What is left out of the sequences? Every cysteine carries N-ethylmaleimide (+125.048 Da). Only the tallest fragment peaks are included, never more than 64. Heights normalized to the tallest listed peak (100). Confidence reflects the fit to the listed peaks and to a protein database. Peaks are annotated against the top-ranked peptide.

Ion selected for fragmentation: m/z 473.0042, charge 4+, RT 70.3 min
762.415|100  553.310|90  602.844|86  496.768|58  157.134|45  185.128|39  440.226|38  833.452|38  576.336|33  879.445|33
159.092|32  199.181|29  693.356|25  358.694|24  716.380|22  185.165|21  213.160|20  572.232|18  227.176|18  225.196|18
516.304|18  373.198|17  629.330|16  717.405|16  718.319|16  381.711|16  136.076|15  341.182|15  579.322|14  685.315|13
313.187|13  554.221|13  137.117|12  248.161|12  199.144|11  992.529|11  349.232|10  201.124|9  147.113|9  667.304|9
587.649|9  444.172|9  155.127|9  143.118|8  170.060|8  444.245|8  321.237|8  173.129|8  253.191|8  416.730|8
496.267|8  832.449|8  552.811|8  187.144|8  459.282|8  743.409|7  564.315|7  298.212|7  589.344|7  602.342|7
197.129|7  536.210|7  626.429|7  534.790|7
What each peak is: 155.127 (y1); 321.237 (y2); 579.322 (y4); 716.380 (y5); 358.694 (y5++); 879.445 (y6); 440.226 (y6++); 992.529 (y7); 496.768 (y7++); 553.310 (y8++); 602.844 (y9++); 832.449 (y14++); 587.649 (y15+++); 572.232 (b7); 685.315 (b8); 137.117 (y1-H2O); 554.221 (b7-H2O); 667.304 (b8-H2O); 444.172 (internal PSSDG); 136.076 (imm. Y)
Ranked matches:
1. AGPSSDGIVLIYHEER(+10)K(+8): high, 99%
Monoisotopic mass: 1887.9809 Da
Intensity explained: 40%
Source protein: Maternal protein exuperantia (exu, P28750)
Observed mass: 1887.988 Da
Order taken from the database: A1-G2, S4-G7

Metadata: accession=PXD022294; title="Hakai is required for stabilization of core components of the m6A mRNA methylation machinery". Sample source (organism): Drosophila melanogaster. Sample details: strain: S2R+; material: cells; silac mix: Hakai knockdown (heavy) vs lacZ control knockdown (light), forward. The digest was prepared with trypsin. MS instrument: Q Exactive Plus | fragmentation: HCD.